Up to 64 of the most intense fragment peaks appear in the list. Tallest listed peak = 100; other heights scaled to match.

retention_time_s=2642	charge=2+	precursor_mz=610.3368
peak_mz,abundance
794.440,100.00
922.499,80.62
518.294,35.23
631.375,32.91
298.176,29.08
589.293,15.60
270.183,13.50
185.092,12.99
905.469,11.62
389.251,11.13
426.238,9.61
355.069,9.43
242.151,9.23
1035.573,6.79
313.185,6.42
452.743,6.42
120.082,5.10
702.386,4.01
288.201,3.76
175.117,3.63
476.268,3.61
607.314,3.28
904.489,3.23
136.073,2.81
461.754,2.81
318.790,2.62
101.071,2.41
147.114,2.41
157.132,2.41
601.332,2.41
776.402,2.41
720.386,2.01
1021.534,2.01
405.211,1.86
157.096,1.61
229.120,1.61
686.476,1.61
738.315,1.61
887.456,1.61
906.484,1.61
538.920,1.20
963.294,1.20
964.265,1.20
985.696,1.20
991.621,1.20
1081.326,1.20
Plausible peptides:
- (+42.01)-AALQYLETLR - 99%
Formula: C55H90N14O17
Monoisotopic mass: 1218.6608 Da
Mass error: -1.5 ppm
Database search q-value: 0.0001
Annotated peaks:
175.117  y(1)
288.201  y(2)
389.251  y(3)
518.294  y(4)
631.375  y(5)
794.440  y(6)
922.499  y(7)
461.754  y(7)++
1035.573  y(8)
185.092  b(2)
298.176  b(3)
426.238  b(4)
589.293  b(5)
702.386  b(6)
904.489  y(7)-H2O
905.469  y(7)-NH3
452.743  y(7)-H2O++
157.096  a(2)
270.183  a(3)
601.332  parent-H2O++
242.151  int LQ
313.185  int ALQ
405.211  int LQY
101.071  immonium Q

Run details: The sample was taken from Actinidia chinensis. Experimental condition: material: extracellular vesicles from pollen; treatment: germinated pollen; medium: germination medium (10% sucrose, boric acid, calcium nitrate). Cleavage enzyme: trypsin. Mass spectrometer: TripleTOF 6600.